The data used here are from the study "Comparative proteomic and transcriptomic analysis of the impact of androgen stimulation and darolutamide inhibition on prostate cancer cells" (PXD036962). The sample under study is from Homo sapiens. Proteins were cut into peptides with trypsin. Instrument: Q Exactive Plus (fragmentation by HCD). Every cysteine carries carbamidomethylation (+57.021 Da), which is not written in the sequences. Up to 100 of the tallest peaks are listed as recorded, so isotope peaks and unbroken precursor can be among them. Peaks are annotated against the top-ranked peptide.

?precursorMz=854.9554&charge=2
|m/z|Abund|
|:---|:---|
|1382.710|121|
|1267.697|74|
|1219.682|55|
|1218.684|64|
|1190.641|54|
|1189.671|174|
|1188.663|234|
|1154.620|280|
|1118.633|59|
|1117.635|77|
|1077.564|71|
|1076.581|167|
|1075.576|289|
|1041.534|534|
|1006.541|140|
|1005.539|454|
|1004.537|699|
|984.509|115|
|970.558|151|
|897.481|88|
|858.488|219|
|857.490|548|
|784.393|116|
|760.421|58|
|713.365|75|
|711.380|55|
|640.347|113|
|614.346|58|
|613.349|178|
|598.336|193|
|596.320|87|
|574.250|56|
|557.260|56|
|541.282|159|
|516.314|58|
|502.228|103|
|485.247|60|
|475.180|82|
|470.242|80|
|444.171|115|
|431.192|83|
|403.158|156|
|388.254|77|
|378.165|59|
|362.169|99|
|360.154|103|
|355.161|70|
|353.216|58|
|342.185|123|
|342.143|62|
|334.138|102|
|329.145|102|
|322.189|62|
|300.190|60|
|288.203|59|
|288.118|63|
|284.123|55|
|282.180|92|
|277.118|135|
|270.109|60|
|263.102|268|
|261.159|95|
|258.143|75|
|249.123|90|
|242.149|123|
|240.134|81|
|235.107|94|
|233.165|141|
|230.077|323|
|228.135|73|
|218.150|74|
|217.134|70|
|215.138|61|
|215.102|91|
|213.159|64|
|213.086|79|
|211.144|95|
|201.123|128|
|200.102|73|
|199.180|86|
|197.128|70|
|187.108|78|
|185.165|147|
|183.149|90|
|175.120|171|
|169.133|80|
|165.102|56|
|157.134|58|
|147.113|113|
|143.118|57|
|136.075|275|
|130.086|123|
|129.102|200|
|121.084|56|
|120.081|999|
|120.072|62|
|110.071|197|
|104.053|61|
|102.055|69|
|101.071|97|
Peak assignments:
- y1, 147.11
- y2, 218.15
- y4, 388.25
- y5, 516.31
- y8, 857.49
- y9, 970.56
- y10, 1117.64
- y11, 1218.68
- b2, 215.10
- b3, 362.17
- y1-H2O, 129.10
- y1-NH3, 130.09
- y2-NH3, 201.12
- y3-NH3, 300.19
- b5-H2O, 574.25
- a2, 187.11
- internal AVA, 242.15
- internal LPM, 342.19
- internal FET-H2O, 360.15
- internal FET, 378.17
- internal PMLQ, 470.24
- internal PMLQA, 541.28
- internal PMLQAV, 640.35
- Q immonium, 101.07
- E immonium, 102.06
- M immonium, 104.05
- F immonium, 120.08
- F immonium 13C, 121.08
- y8 13C, 858.49
- y10 13C, 1118.63
- y11 13C, 1219.68
Peptide: VDFETFLPMLQAVAK
Probability: 99%
From protein: Myosin light chain 6B (MYL6B, P14649) | Residues: 122-136 | Taxon: Homo sapiens | Neutral mass: 1707.896 Da | Order not fixed by the main ion series: V1-D2, P8-L10, A12-V13
Likely interfering peptide: DNVDLLGSLADLYFR (2+), giving y1 175.12, b2 230.08, y2 322.19, b3 329.15, b4 444.17, y3 485.25, y4 598.34, y5 713.37, y6 784.39, y7 897.48, y8 984.51, y9 1041.53, y10 1154.62, y11 1267.70